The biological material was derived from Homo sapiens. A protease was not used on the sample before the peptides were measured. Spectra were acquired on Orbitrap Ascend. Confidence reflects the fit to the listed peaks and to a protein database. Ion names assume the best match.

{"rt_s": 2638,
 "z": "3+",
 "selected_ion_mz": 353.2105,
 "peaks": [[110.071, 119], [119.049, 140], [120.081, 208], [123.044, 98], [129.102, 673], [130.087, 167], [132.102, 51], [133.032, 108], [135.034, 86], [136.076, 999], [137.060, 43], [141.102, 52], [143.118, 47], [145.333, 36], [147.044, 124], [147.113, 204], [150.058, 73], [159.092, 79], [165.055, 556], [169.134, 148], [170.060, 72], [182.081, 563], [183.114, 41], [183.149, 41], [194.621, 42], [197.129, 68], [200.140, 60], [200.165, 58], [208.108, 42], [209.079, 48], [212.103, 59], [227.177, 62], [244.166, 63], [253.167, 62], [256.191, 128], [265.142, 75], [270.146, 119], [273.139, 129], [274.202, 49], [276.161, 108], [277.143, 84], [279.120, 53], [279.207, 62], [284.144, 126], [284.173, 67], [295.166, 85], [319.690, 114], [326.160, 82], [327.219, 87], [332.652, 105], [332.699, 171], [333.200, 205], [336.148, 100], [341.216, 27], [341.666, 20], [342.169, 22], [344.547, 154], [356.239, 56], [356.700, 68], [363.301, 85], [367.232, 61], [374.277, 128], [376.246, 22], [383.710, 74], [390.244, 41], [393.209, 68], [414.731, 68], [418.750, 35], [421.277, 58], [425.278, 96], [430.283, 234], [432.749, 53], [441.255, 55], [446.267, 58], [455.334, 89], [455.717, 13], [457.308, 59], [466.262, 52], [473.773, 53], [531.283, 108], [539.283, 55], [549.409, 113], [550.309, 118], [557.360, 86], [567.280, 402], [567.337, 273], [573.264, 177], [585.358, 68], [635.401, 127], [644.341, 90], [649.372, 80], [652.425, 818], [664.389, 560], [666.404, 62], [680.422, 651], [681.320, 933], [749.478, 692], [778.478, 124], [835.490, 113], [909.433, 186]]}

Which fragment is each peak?
m/z 182.081: y1
m/z 200.140: b2
m/z 356.239: b3
m/z 567.337: b5
m/z 284.173: b5^2
m/z 680.422: b6
m/z 183.114: b2-NH3
m/z 550.309: b5-NH3
m/z 652.425: a6
m/z 136.076: immonium Y

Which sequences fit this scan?
- KARPNIPVY: firm, 99%

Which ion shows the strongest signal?
m/z 136.076 = immonium Y; the immonium ion of tyrosine.